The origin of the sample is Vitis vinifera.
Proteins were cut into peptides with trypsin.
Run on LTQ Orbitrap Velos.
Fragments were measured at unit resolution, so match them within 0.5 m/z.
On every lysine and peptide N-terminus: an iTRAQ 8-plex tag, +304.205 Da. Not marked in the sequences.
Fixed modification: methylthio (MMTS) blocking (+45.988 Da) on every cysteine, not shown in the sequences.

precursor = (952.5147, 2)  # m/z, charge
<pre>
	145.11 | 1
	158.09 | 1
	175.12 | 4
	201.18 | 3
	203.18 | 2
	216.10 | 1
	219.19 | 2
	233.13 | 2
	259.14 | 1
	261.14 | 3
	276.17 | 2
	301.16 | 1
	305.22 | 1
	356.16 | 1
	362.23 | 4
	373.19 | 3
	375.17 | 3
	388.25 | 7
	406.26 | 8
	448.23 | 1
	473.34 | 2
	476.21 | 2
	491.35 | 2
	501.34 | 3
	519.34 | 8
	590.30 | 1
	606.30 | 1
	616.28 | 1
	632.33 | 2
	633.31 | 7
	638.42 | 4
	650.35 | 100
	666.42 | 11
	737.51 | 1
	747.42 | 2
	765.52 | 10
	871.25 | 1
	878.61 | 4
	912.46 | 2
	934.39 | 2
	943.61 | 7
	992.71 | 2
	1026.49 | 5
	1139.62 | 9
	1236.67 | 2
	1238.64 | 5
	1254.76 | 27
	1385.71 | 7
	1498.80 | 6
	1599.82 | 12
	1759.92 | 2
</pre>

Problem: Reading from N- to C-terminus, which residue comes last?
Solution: R (arginine).

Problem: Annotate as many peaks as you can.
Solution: 175.12 = y1 +R | 276.17 = y2 +T | 650.35 = y5 +PYN | 1026.49 = y8 +NFD | 1139.62 = y9 +I | 1238.64 = y10 +V | 1385.71 = y11 +F | 1498.80 = y12 +L | 406.26 = b1 +T | 519.34 = b2 +L | 666.42 = b3 +F | 765.52 = b4 +V | 878.61 = b5 +I | 992.71 = b6 +N | 1254.76 = b8 +FD | 373.19 = y3-NH3 | 633.31 = y5-NH3 | 501.34 = b2-H2O | 1236.67 = b8-H2O | 491.35 = a2 | 638.42 = a3 | 943.61 = precursor-H2O++

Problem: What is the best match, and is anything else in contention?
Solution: TLFVINFDPYNTR
Probability correct: 0.99
Not ruled out: n/a

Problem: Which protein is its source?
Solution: Serine/arginine-rich splicing factor RS40 (RS40_0, A0A438GWM5), residues 335 to 347 (not unique: other genes encoding it, 4).

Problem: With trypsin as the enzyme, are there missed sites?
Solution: Count: 0.